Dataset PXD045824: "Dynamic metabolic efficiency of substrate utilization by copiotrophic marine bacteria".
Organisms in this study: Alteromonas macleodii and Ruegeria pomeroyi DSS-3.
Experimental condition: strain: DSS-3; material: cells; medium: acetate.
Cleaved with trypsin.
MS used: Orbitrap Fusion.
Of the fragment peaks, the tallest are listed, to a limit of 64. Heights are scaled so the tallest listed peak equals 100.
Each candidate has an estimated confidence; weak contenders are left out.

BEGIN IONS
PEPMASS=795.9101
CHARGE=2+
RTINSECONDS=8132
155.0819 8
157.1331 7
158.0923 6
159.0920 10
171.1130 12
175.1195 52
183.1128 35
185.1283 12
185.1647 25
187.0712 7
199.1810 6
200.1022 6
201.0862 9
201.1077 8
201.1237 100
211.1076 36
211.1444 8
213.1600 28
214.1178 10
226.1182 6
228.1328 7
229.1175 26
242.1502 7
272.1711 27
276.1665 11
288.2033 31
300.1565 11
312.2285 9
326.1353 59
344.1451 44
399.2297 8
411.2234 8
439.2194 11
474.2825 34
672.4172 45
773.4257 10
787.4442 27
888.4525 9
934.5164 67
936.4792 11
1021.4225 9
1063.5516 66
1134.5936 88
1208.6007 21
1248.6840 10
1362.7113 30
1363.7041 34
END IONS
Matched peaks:
y1+ +R	175.12
y2+ +L	288.20
y3+ +W	474.28
y5+ +VV	672.42
y6+ +D	787.44
y7+ +F	934.52
y8+ +E	1063.55
y9+ +A	1134.59
y11+ +DL	1362.71
b2+ +EV	229.12
b3+ +D	344.15
y1-NH3+	158.09
b2-H2O+	211.11
b3-H2O+	326.14
b4-H2O+	439.22
a2+	201.12
int LA-CO	157.13
int LA	185.13
int AE	201.09
int DLA	300.16
imm W	159.09
y11+ isotope	1363.70
Peptide candidates: {"EVDLAEFDVVWLR": 0.99}
Modified residues: none; Matched intensity: 73%; Bonds covered: 10 of 12; Protein's organism: Ruegeria pomeroyi